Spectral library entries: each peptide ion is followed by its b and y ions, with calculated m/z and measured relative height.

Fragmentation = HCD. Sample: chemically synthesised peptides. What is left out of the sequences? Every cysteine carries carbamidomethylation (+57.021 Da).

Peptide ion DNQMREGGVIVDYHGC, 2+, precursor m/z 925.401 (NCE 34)
179.048	9	y1+
230.077	5	b2+
236.070	13	y2+
373.129	98	y3+
444.685	1	b8++
489.176	2	b4+
494.219	6	b9++
536.192	36	y4+
550.761	6	b10++
645.277	6	b5+
651.219	21	y5+
657.809	4	b12++
750.288	11	y6+
774.320	4	b6+
807.870	13	b14++
810.867	1	y14++
831.341	2	b7+
836.381	12	b15++
863.372	6	y7+
867.888	11	y15++
888.363	9	b8+
987.431	35	b9+
1076.483	2	y10+
1100.515	22	b10+
1199.584	25	b11+
1205.526	1	y11+
1314.611	100	b12+
1477.674	16	b13+

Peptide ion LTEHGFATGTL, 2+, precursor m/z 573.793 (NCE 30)
132.102	100	y1+
215.139	62	b2+
233.150	73	y2+
290.171	12	y3+
391.219	12	y4+
429.211	13	b8++
457.722	22	b9++
481.241	19	b4+
508.246	35	b10++
517.251	11	y10++
538.262	24	b5+
685.330	43	b6+
756.367	87	b7+
857.415	34	b8+
914.437	82	b9+
1015.484	42	b10+

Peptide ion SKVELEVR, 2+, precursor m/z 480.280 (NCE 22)
175.119	3	y1+
216.134	54	b2+
274.187	16	y2+
315.203	18	b3+
372.716	1	y6++
403.230	6	y3+
436.764	7	y7++
444.245	5	b4+
516.314	13	y4+
557.329	2	b5+
645.357	40	y5+
686.372	10	b6+
744.425	100	y6+
785.440	1	b7+

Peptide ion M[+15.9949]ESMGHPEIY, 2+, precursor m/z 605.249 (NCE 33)
182.081	100	y1+
277.085	47	b2+
295.165	26	y2+
345.123	8	b6++
364.117	19	b3+
458.170	28	b8++
521.261	47	y4+
552.179	8	b5+
689.238	31	b6+
715.341	15	y6+
846.381	12	y7+
915.333	23	b8+
933.413	43	y8+

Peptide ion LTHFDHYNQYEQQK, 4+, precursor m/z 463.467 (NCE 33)
147.113	46	y1+
215.139	21	b2+
275.171	34	y2+
343.491	7	b8+++
348.172	3	y5++
352.198	19	b3+
376.180	27	b6++
403.230	23	y3+
457.711	30	b7++
499.266	3	b4+
514.733	100	b8++
532.273	77	y4+
578.762	55	b9++
614.293	12	b5+
660.294	6	b10++
695.336	17	y5+
751.352	33	b6+
914.416	8	b7+
1028.458	14	b8+
1156.517	4	b9+

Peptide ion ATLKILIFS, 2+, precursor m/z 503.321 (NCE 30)
106.050	36	y1+
173.092	32	b2+
253.118	100	y2+
286.176	7	b3+
320.723	3	b6++
366.202	2	y3+
377.265	3	b7++
414.271	10	b4+
479.286	2	y4+
527.355	25	b5+
640.439	72	b6+
720.465	9	y6+
753.523	99	b7+
833.549	22	y7+
900.592	10	b8+

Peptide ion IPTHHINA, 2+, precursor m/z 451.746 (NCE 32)
204.098	39	y2+
211.144	11	b2+
293.658	16	b5++
317.182	6	y3+
346.677	5	y6++
395.204	100	y7++
407.222	3	b7++
449.251	6	b4+
454.241	51	y4+
586.310	71	b5+
591.300	31	y5+
692.347	39	y6+
699.394	6	b6+
789.400	60	y7+